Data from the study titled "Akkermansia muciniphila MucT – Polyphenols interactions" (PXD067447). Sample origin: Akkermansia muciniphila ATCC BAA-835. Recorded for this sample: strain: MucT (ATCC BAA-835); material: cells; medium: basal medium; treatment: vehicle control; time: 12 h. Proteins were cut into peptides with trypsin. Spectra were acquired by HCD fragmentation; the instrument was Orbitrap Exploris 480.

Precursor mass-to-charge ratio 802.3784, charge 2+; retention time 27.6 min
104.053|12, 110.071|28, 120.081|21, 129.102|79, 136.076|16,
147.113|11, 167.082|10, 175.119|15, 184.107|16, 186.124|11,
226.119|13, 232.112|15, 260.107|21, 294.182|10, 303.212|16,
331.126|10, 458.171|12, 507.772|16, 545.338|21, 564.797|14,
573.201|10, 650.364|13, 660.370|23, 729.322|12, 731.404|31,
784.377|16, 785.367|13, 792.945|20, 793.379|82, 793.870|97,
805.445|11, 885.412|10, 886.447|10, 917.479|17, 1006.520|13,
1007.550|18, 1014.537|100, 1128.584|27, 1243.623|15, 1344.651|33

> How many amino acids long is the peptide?
13 amino acid residues.

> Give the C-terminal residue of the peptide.
Lysine (K).

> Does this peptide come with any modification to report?
No, nothing to report.

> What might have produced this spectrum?
#1 QMTDNPWADIERK 0.99

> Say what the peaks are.
104.053 imm(M), 129.102 y1-H2O, 147.113 y1, 232.112 a2, 260.107 b2, 303.212 y2, 331.126 int(TDN), 458.171 b4-H2O, 507.772 y8++, 545.338 y4, 564.797 y9++, 573.201 b5-NH3, 660.370 y5, 729.322 b12++, 731.404 y6, 793.379 precursor-H2O++, 793.870 precursor-NH3++, 917.479 y7, 1014.537 y8, 1128.584 y9, 1243.623 y10, 1344.651 y11

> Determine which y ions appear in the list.
y1, y2, y4, y5, y6, y7, y8, y9, y10 and y11.

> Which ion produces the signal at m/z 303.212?
The ion observed at m/z 303.212 is y2. It represents the last 2 residues (RK), charge 1+.

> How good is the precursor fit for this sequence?
The theoretical value, m/z 802.3803, yields a relative error of -2.4 ppm.